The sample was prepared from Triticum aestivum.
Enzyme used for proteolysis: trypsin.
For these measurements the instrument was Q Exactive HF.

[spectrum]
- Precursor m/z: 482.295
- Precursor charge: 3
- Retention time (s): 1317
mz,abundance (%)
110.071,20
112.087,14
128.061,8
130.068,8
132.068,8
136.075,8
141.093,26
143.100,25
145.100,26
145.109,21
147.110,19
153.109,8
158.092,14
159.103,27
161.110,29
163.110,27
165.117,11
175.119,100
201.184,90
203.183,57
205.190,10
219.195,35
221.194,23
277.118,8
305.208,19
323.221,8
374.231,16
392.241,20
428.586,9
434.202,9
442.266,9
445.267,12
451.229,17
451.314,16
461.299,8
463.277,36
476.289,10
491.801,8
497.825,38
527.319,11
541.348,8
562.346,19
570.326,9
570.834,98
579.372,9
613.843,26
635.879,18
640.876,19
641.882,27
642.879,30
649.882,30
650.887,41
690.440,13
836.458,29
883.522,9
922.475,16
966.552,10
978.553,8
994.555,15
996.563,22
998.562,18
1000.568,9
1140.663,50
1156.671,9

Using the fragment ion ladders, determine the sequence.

The 3+ precursor at m/z 482.295 corresponds to a neutral mass of 1443.863 Da.

From the C-terminus, the y series, with water plus one proton (19.018) as its origin:
y1 175.119: +156.101 = R
y3 451.229: +276.110 = a gap that fits E + F (order open)
y4 883.522: +432.293 = K(+304.21)
Delta mass, final y ion to intact peptide (MH+): 561.35 = a gap that fits R + T, after taking off the terminal +304.21 (order open)

b series, reading in from the N-terminus, initial value a proton (1.007):
b1 392.241: +391.234 = S with the terminal +304.21
b2 463.277: +71.036 = A
b3 562.346: +99.069 = V

Reading, N- to C-terminus: (+304.21)-SAVK(+304.21){276.110}R (unresolved stretches are given as masses).

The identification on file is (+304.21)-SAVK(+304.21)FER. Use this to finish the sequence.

FE accounts for the 276.110 gap (calc. 276.111).
Calculated mass 1443.866 Da; observed 1443.863 Da.

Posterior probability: 99%
Fragment ions:
112.09 imm R-NH3
158.09 y1-NH3
175.12 y1
305.21 cleaved tag
392.24 b1
434.20 y3-NH3
442.27 y4++
445.27 b2-H2O
451.23 y3
463.28 b2
476.29 p-H2O+++
491.80 y5++
497.83 b4++
527.32 y6++
562.35 b3
635.88 b6++
883.52 y4